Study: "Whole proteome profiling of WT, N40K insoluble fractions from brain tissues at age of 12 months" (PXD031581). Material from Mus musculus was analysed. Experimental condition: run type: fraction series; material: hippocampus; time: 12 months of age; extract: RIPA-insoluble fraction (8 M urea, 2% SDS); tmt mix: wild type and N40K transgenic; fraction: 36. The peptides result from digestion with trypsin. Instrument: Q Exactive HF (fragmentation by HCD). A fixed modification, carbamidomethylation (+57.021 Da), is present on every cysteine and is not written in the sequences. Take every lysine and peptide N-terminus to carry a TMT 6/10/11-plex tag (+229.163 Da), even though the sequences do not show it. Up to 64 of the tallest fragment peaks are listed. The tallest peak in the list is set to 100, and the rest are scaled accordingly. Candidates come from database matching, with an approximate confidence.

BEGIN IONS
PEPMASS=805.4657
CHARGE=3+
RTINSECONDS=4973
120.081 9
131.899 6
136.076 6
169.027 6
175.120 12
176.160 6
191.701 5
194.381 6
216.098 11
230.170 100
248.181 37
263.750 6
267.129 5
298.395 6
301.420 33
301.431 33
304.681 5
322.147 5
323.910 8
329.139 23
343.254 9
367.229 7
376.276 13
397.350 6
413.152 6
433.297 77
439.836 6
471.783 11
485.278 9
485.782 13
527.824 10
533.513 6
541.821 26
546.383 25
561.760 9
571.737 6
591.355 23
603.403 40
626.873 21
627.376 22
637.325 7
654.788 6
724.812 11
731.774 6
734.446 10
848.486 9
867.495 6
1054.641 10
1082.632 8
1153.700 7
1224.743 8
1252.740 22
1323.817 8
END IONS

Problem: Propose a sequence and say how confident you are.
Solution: VRPLNCIVAVSQNMGIGK [99%]

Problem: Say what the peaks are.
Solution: 230.17 -> whole tag; 376.28 -> y1; 433.30 -> y2; 485.28 -> b6 2+; 541.82 -> b7 2+; 546.38 -> y3; 591.36 -> b8 2+; 603.40 -> y4; 626.87 -> b9 2+; 627.38 -> b9 2+ isotope; 734.45 -> y5; 848.49 -> y6; 1054.64 -> a7; 1082.63 -> b7; 1224.74 -> a9; 1252.74 -> b9

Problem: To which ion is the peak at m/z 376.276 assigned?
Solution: m/z 376.276: y1, the last residue (K), charge 1+.